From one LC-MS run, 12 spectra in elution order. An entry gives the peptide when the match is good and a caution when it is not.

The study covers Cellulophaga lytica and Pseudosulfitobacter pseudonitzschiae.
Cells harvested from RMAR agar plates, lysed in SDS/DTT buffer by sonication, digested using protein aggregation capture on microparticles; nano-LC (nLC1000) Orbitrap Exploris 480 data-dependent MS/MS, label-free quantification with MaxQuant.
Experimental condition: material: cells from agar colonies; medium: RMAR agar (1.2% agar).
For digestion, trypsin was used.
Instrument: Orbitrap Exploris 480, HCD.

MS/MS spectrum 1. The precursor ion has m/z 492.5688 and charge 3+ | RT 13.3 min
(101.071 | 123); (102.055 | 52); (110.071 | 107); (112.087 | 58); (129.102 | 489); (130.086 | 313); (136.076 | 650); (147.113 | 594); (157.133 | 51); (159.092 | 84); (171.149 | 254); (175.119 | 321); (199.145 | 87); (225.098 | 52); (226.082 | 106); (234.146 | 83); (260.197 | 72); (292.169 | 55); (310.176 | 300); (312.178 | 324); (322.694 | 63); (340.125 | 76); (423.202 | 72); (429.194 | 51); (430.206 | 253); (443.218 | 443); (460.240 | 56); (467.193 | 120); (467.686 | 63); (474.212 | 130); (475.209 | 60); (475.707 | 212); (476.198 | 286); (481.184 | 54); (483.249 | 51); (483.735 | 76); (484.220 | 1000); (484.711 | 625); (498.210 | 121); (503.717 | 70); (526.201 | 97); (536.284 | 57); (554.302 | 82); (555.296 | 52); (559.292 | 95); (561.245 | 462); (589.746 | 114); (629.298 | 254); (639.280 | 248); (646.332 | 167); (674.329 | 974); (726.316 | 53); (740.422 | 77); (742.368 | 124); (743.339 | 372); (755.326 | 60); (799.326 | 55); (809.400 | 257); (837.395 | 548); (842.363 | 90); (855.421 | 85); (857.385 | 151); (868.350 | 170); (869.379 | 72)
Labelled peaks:
m/z 175.119: y1 +R
m/z 755.326: y7
m/z 869.379: y8 +N
m/z 503.717: y9++ +H
m/z 561.245: y10++ +D
m/z 589.746: y11++ +G
m/z 639.280: y12++ +V
m/z 199.145: b2 +VV
m/z 171.149: a2
m/z 102.055: imm. E
m/z 110.071: imm. H
m/z 112.087: imm. R-NH3
m/z 136.076: imm. Y
Sequence: VVVGDHNYGEGSSR
Confidence in the match: 90%
Formula: C61H94N20O23
Theoretical neutral mass: 1474.6801 Da
Error: +3.0 ppm
Intensity explained: 20%
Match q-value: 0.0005
Organism: Cellulophaga lytica

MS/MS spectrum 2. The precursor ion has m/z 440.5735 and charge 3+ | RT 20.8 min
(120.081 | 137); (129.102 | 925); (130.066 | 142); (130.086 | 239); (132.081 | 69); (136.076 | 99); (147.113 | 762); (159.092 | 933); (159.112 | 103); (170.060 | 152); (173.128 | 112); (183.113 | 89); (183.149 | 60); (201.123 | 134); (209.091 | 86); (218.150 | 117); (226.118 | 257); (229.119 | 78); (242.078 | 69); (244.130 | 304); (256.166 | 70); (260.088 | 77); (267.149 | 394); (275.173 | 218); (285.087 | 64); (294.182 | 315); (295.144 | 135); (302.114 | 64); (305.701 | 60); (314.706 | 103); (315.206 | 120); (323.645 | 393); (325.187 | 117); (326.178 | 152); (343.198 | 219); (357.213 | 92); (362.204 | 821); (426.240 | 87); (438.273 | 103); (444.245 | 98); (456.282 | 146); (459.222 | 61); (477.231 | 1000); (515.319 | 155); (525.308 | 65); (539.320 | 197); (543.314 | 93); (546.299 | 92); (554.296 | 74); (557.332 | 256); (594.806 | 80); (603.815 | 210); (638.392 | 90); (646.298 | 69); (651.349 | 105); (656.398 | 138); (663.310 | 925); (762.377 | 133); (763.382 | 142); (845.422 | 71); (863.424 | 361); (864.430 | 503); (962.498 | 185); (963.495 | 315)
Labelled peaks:
m/z 147.113: y1 +K
m/z 218.150: y2 +A
m/z 275.173: y3 +G
m/z 362.204: y4 +S
m/z 477.231: y5 +D
m/z 663.310: y6 +W
m/z 762.377: y7 +V
m/z 863.424: y8 +T
m/z 962.498: y9 +V
m/z 229.119: b2 +ID
m/z 357.213: b3 +K
m/z 456.282: b4 +V
m/z 557.332: b5 +T
m/z 656.398: b6 +V
m/z 129.102: y1-H2O
m/z 130.086: y1-NH3
m/z 459.222: y5-H2O
m/z 323.645: y6-NH3++
m/z 845.422: y8-H2O
m/z 438.273: b4-H2O
m/z 539.320: b5-H2O
m/z 638.392: b6-H2O
m/z 201.123: a2
m/z 242.078: int(DSG-H2O)
m/z 244.130: int(DK)
m/z 260.088: int(DSG)
m/z 302.114: int(WD)
m/z 343.198: int(DKV)
m/z 444.245: int(DKVT)
m/z 159.092: imm. W
m/z 763.382: y7 isotope
m/z 864.430: y8 isotope
m/z 963.495: y9 isotope
Sequence: IDKVTVWDSGAK with an M+1 precursor
Confidence in the match: 99%
Formula: C59H95N15O19
Theoretical neutral mass: 1317.6929 Da
Intensity explained: 72%
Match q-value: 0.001
Organism: Cellulophaga lytica

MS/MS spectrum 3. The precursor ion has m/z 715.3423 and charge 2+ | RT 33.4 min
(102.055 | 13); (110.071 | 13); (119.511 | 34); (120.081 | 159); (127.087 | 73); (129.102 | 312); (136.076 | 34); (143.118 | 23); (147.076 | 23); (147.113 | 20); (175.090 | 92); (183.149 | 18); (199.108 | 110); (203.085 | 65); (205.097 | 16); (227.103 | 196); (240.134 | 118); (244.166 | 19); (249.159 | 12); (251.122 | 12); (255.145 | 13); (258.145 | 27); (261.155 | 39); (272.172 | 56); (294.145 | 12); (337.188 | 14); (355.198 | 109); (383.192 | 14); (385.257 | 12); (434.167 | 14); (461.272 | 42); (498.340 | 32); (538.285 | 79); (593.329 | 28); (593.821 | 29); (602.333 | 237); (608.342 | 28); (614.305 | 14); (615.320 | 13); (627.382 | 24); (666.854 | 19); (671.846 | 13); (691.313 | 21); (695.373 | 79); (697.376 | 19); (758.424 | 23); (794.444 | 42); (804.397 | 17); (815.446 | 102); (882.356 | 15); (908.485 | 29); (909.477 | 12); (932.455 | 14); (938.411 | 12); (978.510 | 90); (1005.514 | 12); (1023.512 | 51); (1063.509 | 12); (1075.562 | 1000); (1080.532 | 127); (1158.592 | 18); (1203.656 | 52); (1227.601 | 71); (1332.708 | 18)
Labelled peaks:
m/z 147.113: y1 +K
m/z 261.155: y2 +N
m/z 461.272: y4 +SI
m/z 608.342: y5 +F
m/z 695.373: y6 +S
m/z 794.444: y7 +V
m/z 908.485: y8 +N
m/z 1023.512: y9 +N(+0.98)
m/z 1080.532: y10 +G
m/z 1227.601: y11 +F
m/z 614.305: y11++
m/z 203.085: b2 +AM
m/z 129.102: y1-H2O
m/z 1063.509: y10-NH3
m/z 175.090: a2
m/z 434.167: int(FGN(+0.98)N)
m/z 120.081: imm. F
Sequence: AMFGN(+0.98)NVSFSINK
Confidence in the match: 50%
Also possible: AMFGNN(+0.98)VSFSINK (confidence 50%)
Positional isomers that this scan does not fully resolve.
Organism: Cellulophaga lytica

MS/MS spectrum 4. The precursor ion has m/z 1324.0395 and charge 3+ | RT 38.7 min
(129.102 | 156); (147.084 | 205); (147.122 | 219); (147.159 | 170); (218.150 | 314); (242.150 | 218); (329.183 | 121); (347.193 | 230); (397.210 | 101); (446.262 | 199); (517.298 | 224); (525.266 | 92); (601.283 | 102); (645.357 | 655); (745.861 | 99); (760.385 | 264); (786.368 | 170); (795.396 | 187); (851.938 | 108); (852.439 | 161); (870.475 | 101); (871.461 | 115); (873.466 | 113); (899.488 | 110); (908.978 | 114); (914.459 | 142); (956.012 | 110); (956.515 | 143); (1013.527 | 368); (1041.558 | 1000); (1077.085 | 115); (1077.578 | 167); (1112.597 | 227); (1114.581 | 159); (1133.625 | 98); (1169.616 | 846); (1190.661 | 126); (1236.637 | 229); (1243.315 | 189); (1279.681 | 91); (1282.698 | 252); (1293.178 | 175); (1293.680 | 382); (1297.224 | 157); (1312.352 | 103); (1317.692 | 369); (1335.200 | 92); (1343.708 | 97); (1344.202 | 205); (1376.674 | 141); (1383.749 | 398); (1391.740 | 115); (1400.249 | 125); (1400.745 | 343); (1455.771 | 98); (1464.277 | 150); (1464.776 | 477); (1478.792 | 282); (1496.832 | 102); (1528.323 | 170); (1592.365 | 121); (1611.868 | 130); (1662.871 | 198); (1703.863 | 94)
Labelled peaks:
m/z 218.150: y2 +AK
m/z 347.193: y3 +E
m/z 446.262: y4 +V
m/z 517.298: y5 +A
m/z 645.357: y7 +GA
m/z 760.385: y8 +D
m/z 873.466: y9 +I
m/z 1041.558: y11 +PA
m/z 1112.597: y12 +A
m/z 1169.616: y13 +G
m/z 1282.698: y14 +I
m/z 1383.749: y15 +T
m/z 1496.832: y16 +I
m/z 1611.868: y17 +D
m/z 870.475: y18++ +K
m/z 956.012: y20++ +NG
m/z 1077.085: y22++ +LE
m/z 1133.625: y23++ +L
m/z 242.150: b2 +LQ
m/z 601.283: b5 +TEE
m/z 786.368: b7 +GQ
m/z 914.459: b8 +K
m/z 1013.527: b9 +V
m/z 1114.581: b10 +T
m/z 1376.674: b12 +FD
m/z 745.861: b13++ +N
m/z 795.396: b14++ +V
m/z 851.938: b15++ +L
m/z 1236.637: b22++
m/z 1293.178: b23++ +I
m/z 1343.708: b24++ +T
m/z 1400.249: b25++ +I
m/z 1464.277: b27++ +GA
m/z 129.102: y1-H2O
m/z 329.183: y3-H2O
m/z 956.515: b17-NH3++
m/z 1335.200: b24-NH3++
m/z 1391.740: b25-NH3++
m/z 1455.771: b27-NH3++
m/z 1317.692: prec-NH3+++
m/z 397.210: int(PAID)
m/z 525.266: int(PAIDGA)
m/z 852.439: b15++ isotope
m/z 1077.578: y22++ isotope
m/z 1293.680: b23++ isotope
m/z 1344.202: b24++ isotope
m/z 1400.745: b25++ isotope
m/z 1464.776: b27++ isotope
Sequence: LQTEEGQKVTFDNVLLLENGKDITIGAPAIDGAAVEAK with an M+2 precursor
Confidence in the match: 70%
Also possible: LQTEEGQKVTFDNVLLLEN(+0.98)GKDITIGAPAIDGAAVEAK with an M+1 precursor (confidence 30%)
The 1 Da shift has two readings: isotope or deamidation.
Organism: Cellulophaga lytica

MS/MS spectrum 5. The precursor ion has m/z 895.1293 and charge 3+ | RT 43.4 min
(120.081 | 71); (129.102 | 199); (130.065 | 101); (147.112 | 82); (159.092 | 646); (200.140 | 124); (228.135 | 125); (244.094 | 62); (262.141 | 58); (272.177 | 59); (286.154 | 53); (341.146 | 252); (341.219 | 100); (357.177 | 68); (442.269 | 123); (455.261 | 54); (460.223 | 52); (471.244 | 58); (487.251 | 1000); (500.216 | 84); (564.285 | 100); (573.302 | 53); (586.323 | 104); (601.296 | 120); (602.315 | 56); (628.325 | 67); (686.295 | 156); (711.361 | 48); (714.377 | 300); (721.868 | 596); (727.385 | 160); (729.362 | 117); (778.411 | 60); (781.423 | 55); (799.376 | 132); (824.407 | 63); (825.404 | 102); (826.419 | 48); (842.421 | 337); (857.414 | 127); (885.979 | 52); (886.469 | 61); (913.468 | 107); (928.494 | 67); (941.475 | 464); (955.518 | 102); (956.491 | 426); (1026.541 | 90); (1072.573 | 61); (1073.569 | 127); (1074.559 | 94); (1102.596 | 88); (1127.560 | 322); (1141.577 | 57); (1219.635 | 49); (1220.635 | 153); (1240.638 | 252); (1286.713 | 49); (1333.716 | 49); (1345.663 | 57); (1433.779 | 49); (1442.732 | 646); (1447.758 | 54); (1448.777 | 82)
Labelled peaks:
m/z 147.112: y1 +K
m/z 262.141: y2 +D
m/z 487.251: y4 +PQ
m/z 586.323: y5 +V
m/z 714.377: y7 +GA
m/z 955.518: y9 +IQ
m/z 1102.596: y10 +F
m/z 1345.663: y13 +GGE
m/z 1442.732: y14 +P
m/z 721.868: y14++
m/z 778.411: y15++ +I
m/z 442.269: b4
m/z 711.361: b7 +PDG
m/z 842.421: b8 +M
m/z 941.475: b9 +V
m/z 471.244: b9++
m/z 1127.560: b10 +W
m/z 564.285: b10++
m/z 1240.638: b11 +I
m/z 129.102: y1-H2O
m/z 825.404: y8-NH3
m/z 824.407: b8-H2O
m/z 228.135: int(GAV)
m/z 244.094: int(QD)
m/z 286.154: int(VW)
m/z 341.146: int(PQD)
m/z 500.216: int(PDGMV)
m/z 601.296: int(PGGEFI)
m/z 686.295: int(PDGMVW)
m/z 120.081: imm. F
m/z 159.092: imm. W
Sequence: DVKVPDGMVWIPGGEFIQGAVPQDK with an M+1 precursor
Confidence in the match: 99%
Formula: C122H188N30O36S
Theoretical neutral mass: 2681.3523 Da
Intensity explained: 69%
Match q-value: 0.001
Organism: Cellulophaga lytica

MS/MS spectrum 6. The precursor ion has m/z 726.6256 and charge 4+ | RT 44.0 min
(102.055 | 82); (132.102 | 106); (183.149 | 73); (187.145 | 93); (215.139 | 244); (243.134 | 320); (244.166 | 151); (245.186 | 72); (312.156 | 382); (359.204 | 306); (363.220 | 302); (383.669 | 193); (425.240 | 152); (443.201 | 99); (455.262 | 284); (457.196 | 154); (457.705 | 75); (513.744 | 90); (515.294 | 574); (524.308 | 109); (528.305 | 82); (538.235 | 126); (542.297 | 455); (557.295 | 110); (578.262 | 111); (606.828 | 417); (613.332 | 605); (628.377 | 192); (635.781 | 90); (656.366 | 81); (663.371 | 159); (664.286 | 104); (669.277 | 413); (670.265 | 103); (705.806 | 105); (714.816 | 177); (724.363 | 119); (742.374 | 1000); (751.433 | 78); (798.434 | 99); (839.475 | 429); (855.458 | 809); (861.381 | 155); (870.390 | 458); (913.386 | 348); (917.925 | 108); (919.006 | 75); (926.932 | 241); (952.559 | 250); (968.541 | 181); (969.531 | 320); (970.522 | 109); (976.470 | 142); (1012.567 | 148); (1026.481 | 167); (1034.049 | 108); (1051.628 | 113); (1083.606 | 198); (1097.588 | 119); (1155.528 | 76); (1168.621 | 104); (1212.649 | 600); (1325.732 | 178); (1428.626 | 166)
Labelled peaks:
m/z 359.204: y3 +PSR
m/z 515.294: y5 +GV
m/z 628.377: y6 +L
m/z 363.220: y7++ +P
m/z 839.475: y8 +N
m/z 952.559: y9 +L
m/z 1051.628: y10 +V
m/z 538.235: b4
m/z 669.277: b5 +M
m/z 383.669: b6++ +P
m/z 1026.481: b8 +FL
m/z 513.744: b8++
m/z 1155.528: b9 +E
m/z 578.262: b9++
m/z 635.781: b10++ +D
m/z 664.286: b11++ +G
m/z 443.201: b11+++
m/z 1428.626: b12 +T
m/z 714.816: b12++
m/z 870.390: b15++ +PVD
m/z 926.932: b16++ +I
m/z 976.470: b17++ +V
m/z 705.806: b12-H2O++
m/z 861.381: b15-H2O++
m/z 917.925: b16-H2O++
m/z 215.139: int(LE-CO)
m/z 243.134: int(LE)
m/z 312.156: int(PVD)
m/z 425.240: int(PVDI)
m/z 524.308: int(PVDIV)
m/z 102.055: imm. E
Sequence: RHEDMPFLEDGTPVDIVLNPLGVPSR
Confidence in the match: 99%
Formula: C128H203N35O40S
Theoretical neutral mass: 2902.4647 Da
Error: +2.9 ppm
Intensity explained: 46%
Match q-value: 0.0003
Organism: Cellulophaga lytica

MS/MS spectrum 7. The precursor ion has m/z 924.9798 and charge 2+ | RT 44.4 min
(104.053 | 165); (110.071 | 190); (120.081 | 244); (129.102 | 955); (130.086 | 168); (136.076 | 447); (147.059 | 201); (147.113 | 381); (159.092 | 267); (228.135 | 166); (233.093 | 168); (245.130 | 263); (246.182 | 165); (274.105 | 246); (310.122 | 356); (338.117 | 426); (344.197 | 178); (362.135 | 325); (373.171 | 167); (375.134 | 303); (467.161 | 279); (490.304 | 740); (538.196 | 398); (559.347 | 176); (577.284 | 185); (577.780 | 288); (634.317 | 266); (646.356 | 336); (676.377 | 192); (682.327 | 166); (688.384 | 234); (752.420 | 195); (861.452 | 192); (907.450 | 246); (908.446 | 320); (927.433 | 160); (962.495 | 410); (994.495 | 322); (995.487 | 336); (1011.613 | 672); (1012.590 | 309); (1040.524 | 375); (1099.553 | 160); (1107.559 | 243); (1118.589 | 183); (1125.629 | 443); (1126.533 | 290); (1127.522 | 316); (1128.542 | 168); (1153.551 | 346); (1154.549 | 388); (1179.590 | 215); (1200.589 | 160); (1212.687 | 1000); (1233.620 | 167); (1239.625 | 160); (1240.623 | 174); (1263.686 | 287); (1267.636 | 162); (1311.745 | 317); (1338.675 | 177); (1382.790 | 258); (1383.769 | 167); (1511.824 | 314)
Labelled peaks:
m/z 147.113: y1 +K
m/z 559.347: y5
m/z 688.384: y6 +E
m/z 1011.613: y9 +PLL
m/z 1125.629: y10 +N
m/z 1212.687: y11 +S
m/z 1311.745: y12 +V
m/z 1382.790: y13 +A
m/z 1511.824: y14 +E
m/z 338.117: b2 +YC[+71.0371]
m/z 467.161: b3 +E
m/z 538.196: b4 +A
m/z 129.102: y1-H2O
m/z 130.086: y1-NH3
m/z 310.122: a2
m/z 375.134: int(C[+71.0371]EA)
m/z 136.076: imm. Y
Sequence: YC[+71.0371]EAVSNPLLEIADIK
Confidence in the match: 90%
Organism: Cellulophaga lytica

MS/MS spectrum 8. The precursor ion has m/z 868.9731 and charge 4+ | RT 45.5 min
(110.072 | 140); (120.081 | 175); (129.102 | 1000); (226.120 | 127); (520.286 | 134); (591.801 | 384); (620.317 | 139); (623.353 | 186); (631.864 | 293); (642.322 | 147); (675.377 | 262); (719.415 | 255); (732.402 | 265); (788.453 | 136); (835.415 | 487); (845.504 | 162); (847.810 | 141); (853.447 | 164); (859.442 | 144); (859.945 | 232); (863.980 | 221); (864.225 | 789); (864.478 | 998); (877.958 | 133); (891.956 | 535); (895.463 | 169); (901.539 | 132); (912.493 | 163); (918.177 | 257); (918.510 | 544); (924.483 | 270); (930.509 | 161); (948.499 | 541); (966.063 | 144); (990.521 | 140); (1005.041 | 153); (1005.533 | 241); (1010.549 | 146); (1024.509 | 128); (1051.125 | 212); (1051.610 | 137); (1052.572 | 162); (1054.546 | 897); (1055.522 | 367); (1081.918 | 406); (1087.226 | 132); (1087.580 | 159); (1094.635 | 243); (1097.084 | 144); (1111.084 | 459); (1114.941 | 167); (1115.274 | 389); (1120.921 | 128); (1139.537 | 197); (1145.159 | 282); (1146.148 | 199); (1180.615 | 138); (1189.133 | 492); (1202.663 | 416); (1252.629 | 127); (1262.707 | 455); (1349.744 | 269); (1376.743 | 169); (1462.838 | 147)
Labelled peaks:
m/z 623.353: y5
m/z 853.447: y7 +TE
m/z 924.483: y8 +A
m/z 1052.572: y9 +K
m/z 1262.707: y11 +PL
m/z 631.864: y11++
m/z 1349.744: y12 +S
m/z 675.377: y12++
m/z 1462.838: y13 +L
m/z 788.453: y14++ +I
m/z 901.539: y16++ +IL
m/z 966.063: y17++ +E
m/z 1051.125: y19++ +GL
m/z 1094.635: y20++ +S
m/z 1145.159: y21++ +T
m/z 1202.663: y22++ +D
m/z 847.810: y23+++ +H
m/z 1376.743: y25++ +PN
m/z 918.177: y25+++
m/z 1081.918: y29+++
m/z 1114.941: y30+++ +V
m/z 719.415: b6
m/z 930.509: b8 +PN
m/z 591.801: b10++ +HD
m/z 642.322: b11++ +T
m/z 835.415: b15++
m/z 891.956: b16++ +I
m/z 948.499: b17++ +L
m/z 1005.041: b18++ +I
m/z 912.493: b8-H2O
m/z 863.980: prec-H2O++++
m/z 864.225: prec-NH3++++
m/z 110.072: imm. H
m/z 864.478: prec-NH3++++ isotope
m/z 918.510: y25+++ isotope
m/z 1115.274: y30+++ isotope
Sequence: KVNTYLPNHDTSGLEILILSPLKATEYTLAR with an M+2 precursor
Confidence in the match: 90%
Formula: C157H256N40O48
Theoretical neutral mass: 3469.8821 Da
Intensity explained: 61%
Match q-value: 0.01
Organism: Cellulophaga lytica

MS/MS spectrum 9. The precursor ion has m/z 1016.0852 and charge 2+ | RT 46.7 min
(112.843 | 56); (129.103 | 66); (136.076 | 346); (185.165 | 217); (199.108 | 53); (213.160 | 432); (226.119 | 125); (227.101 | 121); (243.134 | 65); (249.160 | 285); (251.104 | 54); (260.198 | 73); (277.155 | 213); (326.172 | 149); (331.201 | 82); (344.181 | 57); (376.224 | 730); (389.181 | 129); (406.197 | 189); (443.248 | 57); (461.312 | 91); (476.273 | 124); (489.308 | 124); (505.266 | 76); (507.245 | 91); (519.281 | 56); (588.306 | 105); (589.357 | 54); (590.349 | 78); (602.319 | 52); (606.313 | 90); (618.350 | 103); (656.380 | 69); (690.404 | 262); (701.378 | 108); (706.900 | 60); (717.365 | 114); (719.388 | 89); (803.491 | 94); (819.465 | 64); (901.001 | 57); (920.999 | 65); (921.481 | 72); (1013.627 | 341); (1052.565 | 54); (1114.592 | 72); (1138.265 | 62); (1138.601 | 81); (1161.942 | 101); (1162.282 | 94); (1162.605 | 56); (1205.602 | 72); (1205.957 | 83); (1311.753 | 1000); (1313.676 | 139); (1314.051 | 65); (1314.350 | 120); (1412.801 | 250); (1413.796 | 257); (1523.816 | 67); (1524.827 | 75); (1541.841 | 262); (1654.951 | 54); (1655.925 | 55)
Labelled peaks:
m/z 260.198: y2 +LK
m/z 476.273: y4 +TD
m/z 589.357: y5 +I
m/z 690.404: y6 +T
m/z 803.491: y7 +L
m/z 1013.627: y9 +PL
m/z 1311.753: y12 +PSN
m/z 656.380: y12++
m/z 1412.801: y13 +T
m/z 706.900: y13++
m/z 1541.841: y14 +E
m/z 213.160: b2 +VI
m/z 376.224: b3 +Y
m/z 489.308: b4 +I
m/z 618.350: b5 +E
m/z 1655.925: b15
m/z 129.103: y1-H2O
m/z 1524.827: y14-NH3
m/z 185.165: a2
m/z 461.312: a4
m/z 199.108: int(TP)
m/z 243.134: int(IE)
m/z 249.160: int(IY-CO)
m/z 277.155: int(IY)
m/z 326.172: int(IET-H2O)
m/z 344.181: int(IET)
m/z 406.197: int(YIE)
m/z 443.248: int(ITDL)
m/z 507.245: int(YIET)
m/z 519.281: int(IYIE)
m/z 136.076: imm. Y
m/z 1413.796: y13 isotope
Sequence: VIYIETPSNPLLTITDLK with an M+1 precursor
Confidence in the match: 90%
Formula: C94H156N20O29
Theoretical neutral mass: 2029.1347 Da
Intensity explained: 70%
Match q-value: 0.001
Organism: Cellulophaga lytica

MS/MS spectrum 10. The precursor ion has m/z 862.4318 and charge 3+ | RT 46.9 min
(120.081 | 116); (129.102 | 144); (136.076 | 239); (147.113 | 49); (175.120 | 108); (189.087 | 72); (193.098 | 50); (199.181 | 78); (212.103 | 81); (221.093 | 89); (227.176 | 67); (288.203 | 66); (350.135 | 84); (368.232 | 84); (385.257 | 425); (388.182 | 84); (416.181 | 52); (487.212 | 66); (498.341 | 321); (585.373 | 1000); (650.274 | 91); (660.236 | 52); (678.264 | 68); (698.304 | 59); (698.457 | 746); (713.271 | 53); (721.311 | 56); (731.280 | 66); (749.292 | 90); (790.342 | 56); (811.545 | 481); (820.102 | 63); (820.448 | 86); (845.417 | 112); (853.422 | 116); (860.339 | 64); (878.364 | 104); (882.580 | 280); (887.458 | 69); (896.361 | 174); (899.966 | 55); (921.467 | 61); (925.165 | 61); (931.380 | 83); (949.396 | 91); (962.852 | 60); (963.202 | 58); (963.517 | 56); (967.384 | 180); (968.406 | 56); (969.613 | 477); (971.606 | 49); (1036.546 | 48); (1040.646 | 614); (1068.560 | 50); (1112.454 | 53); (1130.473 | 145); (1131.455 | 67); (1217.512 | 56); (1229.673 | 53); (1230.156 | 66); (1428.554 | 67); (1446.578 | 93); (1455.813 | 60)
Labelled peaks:
m/z 175.120: y1 +R
m/z 288.203: y2 +L
m/z 385.257: y3 +P
m/z 498.341: y4 +L
m/z 585.373: y5 +S
m/z 698.457: y6 +I
m/z 811.545: y7 +L
m/z 882.580: y8 +A
m/z 969.613: y9 +S
m/z 1040.646: y10 +A
m/z 1455.813: y15
m/z 189.087: b2 +ST
m/z 678.264: b7
m/z 749.292: b8 +A
m/z 896.361: b9 +F
m/z 967.384: b10 +A
m/z 1130.473: b11 +Y
m/z 1217.512: b12 +S
m/z 1446.578: b15 +N(+0.98)GG
m/z 368.232: y3-NH3
m/z 660.236: b7-H2O
m/z 731.280: b8-H2O
m/z 878.364: b9-H2O
m/z 949.396: b10-H2O
m/z 1112.454: b11-H2O
m/z 1428.554: b15-H2O
m/z 199.181: int(LI-CO)
m/z 227.176: int(LI)
m/z 120.081: imm. F
m/z 136.076: imm. Y
Sequence: STGTDTDAFAYSN(+0.98)GGVASALISLPLR
Confidence in the match: 90%
Formula: C112H177N29O41
Theoretical neutral mass: 2584.2657 Da
Error: +3.1 ppm
Intensity explained: 73%
Organism: Cellulophaga lytica

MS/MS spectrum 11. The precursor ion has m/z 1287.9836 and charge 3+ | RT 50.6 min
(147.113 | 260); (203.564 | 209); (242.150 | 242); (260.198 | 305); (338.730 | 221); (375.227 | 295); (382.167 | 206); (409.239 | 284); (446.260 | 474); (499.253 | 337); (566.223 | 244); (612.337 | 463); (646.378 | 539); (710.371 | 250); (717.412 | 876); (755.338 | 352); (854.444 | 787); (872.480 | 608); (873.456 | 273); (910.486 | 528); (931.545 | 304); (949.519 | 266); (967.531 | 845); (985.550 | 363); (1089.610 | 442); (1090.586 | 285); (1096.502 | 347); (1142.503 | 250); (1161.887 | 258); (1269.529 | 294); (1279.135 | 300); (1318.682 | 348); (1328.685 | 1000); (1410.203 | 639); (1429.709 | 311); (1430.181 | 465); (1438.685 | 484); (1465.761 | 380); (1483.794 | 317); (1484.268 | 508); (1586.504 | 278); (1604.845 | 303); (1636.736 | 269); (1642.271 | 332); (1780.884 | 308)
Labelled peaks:
m/z 147.113: y1 +K
m/z 260.198: y2 +L
m/z 375.227: y3 +D
m/z 446.260: y4 +A
m/z 646.378: y6 +SI
m/z 717.412: y7 +A
m/z 931.545: y9 +TI
m/z 1089.610: y11 +GT
m/z 1318.682: y13 +ND
m/z 1465.761: y14 +F
m/z 1780.884: y17 +SNN
m/z 1438.685: y27++
m/z 872.480: b9
m/z 985.550: b10 +I
m/z 1429.709: y27-H2O++
m/z 1430.181: y27-NH3++
m/z 499.253: b6-H2O
m/z 612.337: b7-H2O
m/z 967.531: b10-H2O
Sequence: ATVSGTILEIPVEEGDQVIESNNFNDGTTIASIADLK with an M+1 precursor
Confidence in the match: 85%
Also possible: none of these (confidence 15%)
Formula: C166H270N42O63
Theoretical neutral mass: 3859.9215 Da
Intensity explained: 48%
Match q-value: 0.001
Organism: Cellulophaga lytica

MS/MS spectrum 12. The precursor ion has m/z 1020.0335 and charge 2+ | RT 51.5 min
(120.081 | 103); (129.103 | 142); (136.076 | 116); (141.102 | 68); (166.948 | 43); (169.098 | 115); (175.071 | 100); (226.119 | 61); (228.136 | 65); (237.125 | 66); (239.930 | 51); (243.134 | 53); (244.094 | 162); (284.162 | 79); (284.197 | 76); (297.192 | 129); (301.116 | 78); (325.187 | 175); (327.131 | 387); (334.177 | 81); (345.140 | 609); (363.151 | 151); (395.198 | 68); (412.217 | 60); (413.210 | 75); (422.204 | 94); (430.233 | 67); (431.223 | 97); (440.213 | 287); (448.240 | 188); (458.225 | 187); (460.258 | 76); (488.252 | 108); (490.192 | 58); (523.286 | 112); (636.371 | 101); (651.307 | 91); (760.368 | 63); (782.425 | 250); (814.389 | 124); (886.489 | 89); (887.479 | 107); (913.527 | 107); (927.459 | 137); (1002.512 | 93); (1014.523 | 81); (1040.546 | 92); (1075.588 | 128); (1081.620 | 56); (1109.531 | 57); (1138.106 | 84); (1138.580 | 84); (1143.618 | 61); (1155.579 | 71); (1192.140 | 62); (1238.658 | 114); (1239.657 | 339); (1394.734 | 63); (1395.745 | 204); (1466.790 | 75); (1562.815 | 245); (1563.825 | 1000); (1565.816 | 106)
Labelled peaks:
m/z 523.286: y4
m/z 636.371: y5 +I
m/z 1075.588: y8 +YYI
m/z 1238.658: y9 +Y
m/z 1394.734: y11 +GV
m/z 1562.815: y13 +PA
m/z 175.071: b2 +SS
m/z 363.151: b4 +ST
m/z 129.103: y1-H2O
m/z 244.094: b3-H2O
m/z 345.140: b4-H2O
m/z 458.225: b5-H2O
m/z 226.119: int(PAG)
m/z 228.136: int(AGV)
m/z 325.187: int(PAGV)
m/z 488.252: int(PAGVY)
m/z 136.076: imm. Y
m/z 1239.657: y9 isotope
m/z 1395.745: y11 isotope
m/z 1563.825: y13 isotope
Sequence: SSSTLPAGVYYYIINYVK with an M+1 precursor
Confidence in the match: 90%
Formula: C97H144N20O28
Theoretical neutral mass: 2037.0459 Da
Intensity explained: 49%
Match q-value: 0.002
Organism: Cellulophaga lytica